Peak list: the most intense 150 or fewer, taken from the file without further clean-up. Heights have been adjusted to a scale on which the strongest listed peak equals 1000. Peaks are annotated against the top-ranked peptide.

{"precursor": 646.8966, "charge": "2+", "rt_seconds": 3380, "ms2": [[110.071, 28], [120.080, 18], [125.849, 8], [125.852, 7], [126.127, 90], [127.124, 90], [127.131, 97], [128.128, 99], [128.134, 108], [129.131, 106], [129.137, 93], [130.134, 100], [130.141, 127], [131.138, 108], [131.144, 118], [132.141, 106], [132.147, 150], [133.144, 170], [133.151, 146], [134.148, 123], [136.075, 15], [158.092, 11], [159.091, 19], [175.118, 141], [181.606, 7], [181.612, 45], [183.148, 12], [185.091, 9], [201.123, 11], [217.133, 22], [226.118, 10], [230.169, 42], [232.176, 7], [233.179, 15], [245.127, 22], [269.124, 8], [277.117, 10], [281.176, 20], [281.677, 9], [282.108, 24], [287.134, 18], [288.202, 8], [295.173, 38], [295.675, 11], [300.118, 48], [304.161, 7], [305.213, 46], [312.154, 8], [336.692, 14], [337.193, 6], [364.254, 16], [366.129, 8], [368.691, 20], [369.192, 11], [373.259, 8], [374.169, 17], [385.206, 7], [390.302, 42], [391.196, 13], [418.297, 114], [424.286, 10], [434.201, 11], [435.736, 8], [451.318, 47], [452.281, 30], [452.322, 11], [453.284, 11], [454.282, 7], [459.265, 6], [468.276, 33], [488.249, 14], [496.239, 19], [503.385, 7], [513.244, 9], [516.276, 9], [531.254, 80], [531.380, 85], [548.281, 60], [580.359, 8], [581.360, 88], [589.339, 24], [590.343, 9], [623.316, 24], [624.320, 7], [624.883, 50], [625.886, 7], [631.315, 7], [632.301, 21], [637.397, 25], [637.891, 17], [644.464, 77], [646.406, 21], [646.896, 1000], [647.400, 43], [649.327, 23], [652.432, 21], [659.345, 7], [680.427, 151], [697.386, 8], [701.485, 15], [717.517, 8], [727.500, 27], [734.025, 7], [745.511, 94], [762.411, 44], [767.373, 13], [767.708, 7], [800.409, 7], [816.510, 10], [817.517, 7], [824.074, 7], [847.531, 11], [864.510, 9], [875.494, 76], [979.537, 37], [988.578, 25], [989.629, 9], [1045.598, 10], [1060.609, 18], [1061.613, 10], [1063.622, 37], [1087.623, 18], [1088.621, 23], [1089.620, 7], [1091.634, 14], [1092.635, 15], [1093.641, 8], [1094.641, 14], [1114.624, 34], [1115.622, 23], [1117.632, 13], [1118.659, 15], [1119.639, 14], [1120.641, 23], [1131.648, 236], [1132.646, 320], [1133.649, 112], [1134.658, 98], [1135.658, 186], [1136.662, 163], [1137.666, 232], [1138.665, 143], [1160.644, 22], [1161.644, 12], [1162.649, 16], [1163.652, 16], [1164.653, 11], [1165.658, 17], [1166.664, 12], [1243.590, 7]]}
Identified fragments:
- y1, 175.118
- y2, 304.161
- y4, 548.281
- y5, 649.327
- y6, 762.411
- y7, 875.494
- b1, 418.297
- b2, 531.380
- b3, 644.464
- b4, 745.511
- b6, 989.629
- y1-NH3, 158.092
- y2-NH3, 287.134
- y3-NH3, 434.201
- y4-NH3, 531.254
- y5-H2O, 631.315
- y5-NH3, 632.301
- b4-H2O, 727.500
- a1, 390.302
- a2, 503.385
- a4, 717.517
- parent-H2O 2+, 637.891
- parent 2+, 646.896
- int. PFE, 374.169
- imm F, 120.080
- cleaved tag, 305.213
- reporter ion, 126.127
- reporter ion, 127.124
- reporter ion, 127.131
- reporter ion, 128.128
- reporter ion, 128.134
- reporter ion, 129.131
- reporter ion, 129.137
- reporter ion, 130.134
- reporter ion, 130.141
- reporter ion, 131.138
- reporter ion, 131.144
- reporter ion, 132.141
- reporter ion, 132.147
- reporter ion, 133.144
- reporter ion, 133.151
- reporter ion, 134.148
- parent 2+ 13C, 647.400
Possible identities:
  (tmtpro)-LILTPFER (very strong)
Elemental formula: C55[13C]7H102N12[15N]2O15; Theoretical neutral mass: 1291.7825 Da; Precursor error: -2.9 ppm; Cleavages seen: 6 of 7; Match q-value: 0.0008; Source protein: Large subunit GTPase 1 homolog (LSG1, Q9H089); Location: 152-159; Taxon: Homo sapiens; Measured neutral mass: 1291.779 Da; Residues the ladder does not order: P5-F6

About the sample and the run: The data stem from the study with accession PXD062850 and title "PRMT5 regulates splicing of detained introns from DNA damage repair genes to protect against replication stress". Species sampled: Homo sapiens. Sample details: material: Merkel cell carcinoma cells. Enzyme: trypsin. Spectra from Orbitrap Eclipse, fragmentation method HCD.